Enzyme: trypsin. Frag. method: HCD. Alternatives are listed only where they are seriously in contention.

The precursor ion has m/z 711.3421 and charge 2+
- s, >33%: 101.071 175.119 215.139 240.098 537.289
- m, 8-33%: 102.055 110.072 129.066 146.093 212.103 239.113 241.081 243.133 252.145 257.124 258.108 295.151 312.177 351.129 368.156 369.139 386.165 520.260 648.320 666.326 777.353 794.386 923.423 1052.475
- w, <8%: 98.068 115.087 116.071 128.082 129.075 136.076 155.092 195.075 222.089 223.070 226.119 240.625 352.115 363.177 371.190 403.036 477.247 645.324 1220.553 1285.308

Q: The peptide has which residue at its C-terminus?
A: R = arginine.

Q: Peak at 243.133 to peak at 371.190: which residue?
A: Spacing 128.057 -> glutamine (Q), residue mass 128.059.

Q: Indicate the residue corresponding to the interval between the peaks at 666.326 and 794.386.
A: The residue matching the gap of 128.060 is glutamine (Q), residue mass 128.059.

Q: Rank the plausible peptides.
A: LEQQEQEPQHR
ID confidence: 99%

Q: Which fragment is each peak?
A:
101.071	Q immonium
102.055	E immonium
110.072	H immonium
175.119	y(1)
215.139	a(2)
226.119	internal-PQ
240.098	internal-EQ-H2O
243.133	b(2)
257.124	internal-QQ
258.108	internal-EQ
295.151	y(2)-NH3
312.177	y(2)
363.177	internal-PQH
368.156	internal-EQQ-H2O
371.190	b(3)
386.165	internal-EQQ
520.260	y(4)-NH3
537.289	y(4)
648.320	y(5)-H2O
666.326	y(5)
777.353	y(6)-NH3
794.386	y(6)
923.423	y(7)

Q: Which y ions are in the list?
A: y1, y2, y4, y5, y6 and y7.

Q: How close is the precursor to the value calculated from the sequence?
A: That is an error of +0.1 ppm, since the calculated m/z is 711.3420.